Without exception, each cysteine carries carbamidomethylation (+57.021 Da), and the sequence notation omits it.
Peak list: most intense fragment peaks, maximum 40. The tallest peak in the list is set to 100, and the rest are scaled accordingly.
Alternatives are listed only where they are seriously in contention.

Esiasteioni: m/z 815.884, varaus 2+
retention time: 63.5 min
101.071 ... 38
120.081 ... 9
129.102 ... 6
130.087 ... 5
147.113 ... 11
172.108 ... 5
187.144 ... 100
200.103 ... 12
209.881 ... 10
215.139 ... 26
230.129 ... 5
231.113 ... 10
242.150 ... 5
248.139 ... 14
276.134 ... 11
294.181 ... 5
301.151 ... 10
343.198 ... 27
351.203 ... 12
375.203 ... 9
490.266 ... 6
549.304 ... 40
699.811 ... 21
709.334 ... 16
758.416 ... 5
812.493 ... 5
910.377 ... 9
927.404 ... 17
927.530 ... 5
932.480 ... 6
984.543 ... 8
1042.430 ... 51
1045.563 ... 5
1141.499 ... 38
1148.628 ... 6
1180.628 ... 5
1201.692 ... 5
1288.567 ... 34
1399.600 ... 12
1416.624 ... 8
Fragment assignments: 101.071 [immonium Q]; 120.081 [immonium F]; 129.102 [y1-H2O]; 130.087 [y1-NH3]; 147.113 [y1]; 187.144 [a2]; 215.139 [b2]; 242.150 [int IQ]; 248.139 [int QF-CO]; 276.134 [int QF]; 294.181 [y2]; 343.198 [b3]; 351.203 [y3]; 375.203 [int QFV]; 490.266 [b4]; 549.304 [y5]; 699.811 [y11-H2O²⁺]; 709.334 [y6]; 910.377 [y7-NH3]; 927.404 [y7]; 1042.430 [y8]; 1141.499 [y9]; 1288.567 [y10]; 1399.600 [y11-NH3]; 1416.624 [y11]
Candidate: TIQFVDW[Dioxidation]CPTGFK
Confidence in the match: 90%
Modified residues: dioxidation on W7 | Calculated monoisotopic mass: 1629.7497 Da | Cleavages seen: 10 of 12 | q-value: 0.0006 | Order not shown by the fragments: T1-I2, P9-T10

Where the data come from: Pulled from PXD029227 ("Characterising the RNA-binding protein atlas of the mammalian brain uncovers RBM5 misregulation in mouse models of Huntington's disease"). Organism of origin: Mus musculus. Recorded for this sample: material: brain hemisphere dissociated cells; genotype: wild type (R6/2 littermate); treatment: not cross-linked; extract: oligo(dT) pull-down of RNA-bound peptides; method: Q Exactive HF, C18 nanoLC, DDA. Proteins were cut into peptides with trypsin. Precursors were fragmented using HCD.